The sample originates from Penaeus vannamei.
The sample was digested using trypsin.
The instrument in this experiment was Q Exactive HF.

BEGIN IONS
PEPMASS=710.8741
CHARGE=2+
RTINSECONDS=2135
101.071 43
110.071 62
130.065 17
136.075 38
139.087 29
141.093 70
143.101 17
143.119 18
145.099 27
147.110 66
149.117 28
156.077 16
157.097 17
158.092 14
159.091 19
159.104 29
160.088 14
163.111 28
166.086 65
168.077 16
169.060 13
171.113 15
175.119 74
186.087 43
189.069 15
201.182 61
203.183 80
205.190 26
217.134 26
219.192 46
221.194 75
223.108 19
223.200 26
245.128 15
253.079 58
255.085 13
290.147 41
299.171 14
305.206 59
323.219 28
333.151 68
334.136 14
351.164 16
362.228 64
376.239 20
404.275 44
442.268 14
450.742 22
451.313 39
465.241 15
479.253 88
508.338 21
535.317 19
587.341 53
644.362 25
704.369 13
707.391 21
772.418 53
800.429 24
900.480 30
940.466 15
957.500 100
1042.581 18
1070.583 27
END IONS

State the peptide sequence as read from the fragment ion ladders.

The precursor at m/z 710.8741, charge 2+, has a neutral mass of 1419.734 Da.

The y series goes from the C-terminus, and its starting value is water plus a proton (19.018):
y1 166.086: +147.068 = F
y2 223.108: +57.022 = G
y3 351.164: +128.056 = Q
Whole peptide (MH+) minus the last y ion: 1069.58 = an unassigned stretch

Reading from the N-terminal end, the b series starts at a proton (1.007):
b1 362.228: +361.221 = G with the terminal +304.21
b3 587.341: +225.113 = possibly P + Q (order not shown)
b4 644.362: +57.021 = G
b5 772.418: +128.056 = Q
b6 900.480: +128.062 = Q
b7 957.500: +57.020 = G
b8 1070.583: +113.083 = L/I
Last b ion to whole peptide (MH+, less water): 332.15 = an unassigned stretch

From these steps alone: [iTRAQ8plex]-G[225.113 Da]GQQGLQGF. I and L are not distinguished.

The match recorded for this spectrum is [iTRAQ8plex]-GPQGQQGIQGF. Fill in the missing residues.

The gap of 225.113 is PQ, calculated 225.111.
Whole peptide: calculated 1419.741 Da, measured 1419.734.

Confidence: confident
Identified fragments: 166.086 = y1; 223.108 = y2; 351.164 = y3; 362.228 = b1; 587.341 = b3; 644.362 = b4; 772.418 = b5; 900.480 = b6; 957.500 = b7; 1070.583 = b8; 333.151 = y3-H2O; 334.136 = y3-NH3; 940.466 = b7-NH3; 299.171 = int. QGI; 101.071 = Q immonium